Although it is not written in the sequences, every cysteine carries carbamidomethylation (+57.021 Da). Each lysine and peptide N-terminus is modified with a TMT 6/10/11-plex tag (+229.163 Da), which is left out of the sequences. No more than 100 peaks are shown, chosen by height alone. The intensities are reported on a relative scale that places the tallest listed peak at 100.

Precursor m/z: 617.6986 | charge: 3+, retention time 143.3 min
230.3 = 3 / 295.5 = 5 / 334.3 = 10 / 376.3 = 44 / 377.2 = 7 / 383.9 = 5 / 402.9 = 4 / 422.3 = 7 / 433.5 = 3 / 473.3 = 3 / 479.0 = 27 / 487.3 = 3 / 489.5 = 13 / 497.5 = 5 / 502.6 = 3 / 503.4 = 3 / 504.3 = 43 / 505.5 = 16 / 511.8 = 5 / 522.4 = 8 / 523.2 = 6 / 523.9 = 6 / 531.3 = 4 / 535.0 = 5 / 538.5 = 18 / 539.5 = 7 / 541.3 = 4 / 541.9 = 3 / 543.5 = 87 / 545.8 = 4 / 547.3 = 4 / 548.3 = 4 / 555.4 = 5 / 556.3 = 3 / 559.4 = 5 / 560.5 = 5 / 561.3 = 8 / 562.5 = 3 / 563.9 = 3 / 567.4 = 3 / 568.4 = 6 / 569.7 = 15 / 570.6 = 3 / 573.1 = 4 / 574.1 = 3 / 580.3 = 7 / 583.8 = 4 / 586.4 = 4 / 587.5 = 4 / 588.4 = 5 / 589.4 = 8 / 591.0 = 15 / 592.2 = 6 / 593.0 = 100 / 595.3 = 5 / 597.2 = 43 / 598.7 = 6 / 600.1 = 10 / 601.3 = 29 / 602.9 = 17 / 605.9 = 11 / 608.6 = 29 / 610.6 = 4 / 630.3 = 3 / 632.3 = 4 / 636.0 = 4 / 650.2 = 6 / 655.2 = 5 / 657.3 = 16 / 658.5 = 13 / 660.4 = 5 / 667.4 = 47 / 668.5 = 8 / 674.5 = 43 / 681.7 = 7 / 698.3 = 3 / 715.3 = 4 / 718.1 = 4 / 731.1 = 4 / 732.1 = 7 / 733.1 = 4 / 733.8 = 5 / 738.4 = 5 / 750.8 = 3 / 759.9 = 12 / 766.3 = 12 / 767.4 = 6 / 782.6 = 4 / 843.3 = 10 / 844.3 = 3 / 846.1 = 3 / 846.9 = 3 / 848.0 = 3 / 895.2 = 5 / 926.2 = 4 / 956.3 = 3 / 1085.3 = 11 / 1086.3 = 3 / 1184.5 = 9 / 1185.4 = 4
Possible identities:
- VILCQLEVYQK, probability 99%
Elemental formula: C79[13C]8H145N17[15N]2O22S
Precursor mass error: -0.1 ppm
Explained intensity: 48%
Backbone bonds with an ion: 8 of 10
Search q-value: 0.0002
Source protein: BRCA1-A complex subunit RAP80 (UIMC1, Q96RL1)
Location: 295-305
Organism: Homo sapiens
Neutral mass: 1850.074 Da
Order not fixed by the main ion series: V1-L3
Ions assigned:
| m/z | ion |
|---|---|
| 376.3 | y1+ |
| 504.3 | y2+ |
| 667.4 | y3+ |
| 334.3 | y3++ |
| 766.3 | y4+ |
| 555.4 | b3+ |
| 715.3 | b4+ |
| 843.3 | b5+ |
| 479.0 | b6++ |
| 1085.3 | b7+ |
| 543.5 | b7++ |
| 1184.5 | b8+ |
| 593.0 | b8++ |
| 674.5 | b9++ |
| 377.2 | y1+ iso1 |
| 505.5 | y2+ iso1 |
| 668.5 | y3+ iso1 |
| 767.4 | y4+ iso1 |
| 844.3 | b5+ iso1 |
| 1086.3 | b7+ iso1 |
| 1185.4 | b8+ iso1 |

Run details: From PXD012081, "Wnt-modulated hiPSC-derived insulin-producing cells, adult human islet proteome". The sample derives from Homo sapiens. Digestion enzyme: trypsin. Instrument: Orbitrap Fusion, CID. Fragments were measured at unit resolution, so match them within 0.5 m/z.